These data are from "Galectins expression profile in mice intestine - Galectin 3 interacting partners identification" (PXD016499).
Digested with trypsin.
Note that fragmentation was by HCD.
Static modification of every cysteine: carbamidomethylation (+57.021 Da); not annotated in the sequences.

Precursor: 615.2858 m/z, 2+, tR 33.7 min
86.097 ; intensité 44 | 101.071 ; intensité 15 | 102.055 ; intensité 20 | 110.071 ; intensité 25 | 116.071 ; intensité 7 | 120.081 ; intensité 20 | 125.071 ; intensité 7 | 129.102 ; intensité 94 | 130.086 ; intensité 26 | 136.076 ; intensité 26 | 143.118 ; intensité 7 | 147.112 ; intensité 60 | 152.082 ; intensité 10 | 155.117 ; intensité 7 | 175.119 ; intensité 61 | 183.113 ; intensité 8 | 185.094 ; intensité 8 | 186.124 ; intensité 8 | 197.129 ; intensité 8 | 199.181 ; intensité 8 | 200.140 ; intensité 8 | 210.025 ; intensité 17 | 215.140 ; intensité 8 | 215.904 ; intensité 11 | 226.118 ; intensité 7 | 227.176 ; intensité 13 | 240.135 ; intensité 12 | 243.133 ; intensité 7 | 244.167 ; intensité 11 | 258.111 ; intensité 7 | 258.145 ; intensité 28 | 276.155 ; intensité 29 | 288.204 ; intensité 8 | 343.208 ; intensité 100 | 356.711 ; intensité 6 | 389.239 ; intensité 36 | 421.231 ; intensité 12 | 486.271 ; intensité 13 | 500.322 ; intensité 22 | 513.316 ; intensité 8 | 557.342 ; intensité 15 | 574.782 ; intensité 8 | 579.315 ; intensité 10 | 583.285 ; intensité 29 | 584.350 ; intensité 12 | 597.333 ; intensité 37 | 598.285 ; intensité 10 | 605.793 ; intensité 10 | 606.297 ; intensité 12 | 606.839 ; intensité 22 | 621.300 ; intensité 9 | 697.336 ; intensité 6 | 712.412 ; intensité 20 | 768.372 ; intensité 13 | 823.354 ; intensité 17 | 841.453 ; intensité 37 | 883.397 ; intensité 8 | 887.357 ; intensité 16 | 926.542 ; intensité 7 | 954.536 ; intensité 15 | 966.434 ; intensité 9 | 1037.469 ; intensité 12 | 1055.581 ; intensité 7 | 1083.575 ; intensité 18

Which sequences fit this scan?
KAM(ox)DFYDPAR
Match probability: 99%
Other possibilities: none

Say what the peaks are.
* 120.08 = immonium F
* 136.08 = immonium Y
* 175.12 = y1
* 183.11 = b2-NH3
* 200.14 = b2
* 343.21 = y3
* 583.29 = precursor-CH4SO(2+)
* 621.30 = y5
* 768.37 = y6
* 883.40 = y7
* 887.36 = b7
* 966.43 = y8-CH4SO
* 1037.47 = y9-CH4SO

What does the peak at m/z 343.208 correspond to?
m/z: 343.208 | Ion: y3 | Description: the last 3 residues (PAR), charge 1+

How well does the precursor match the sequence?
Expected m/z 615.2846; deviation +1.9 ppm.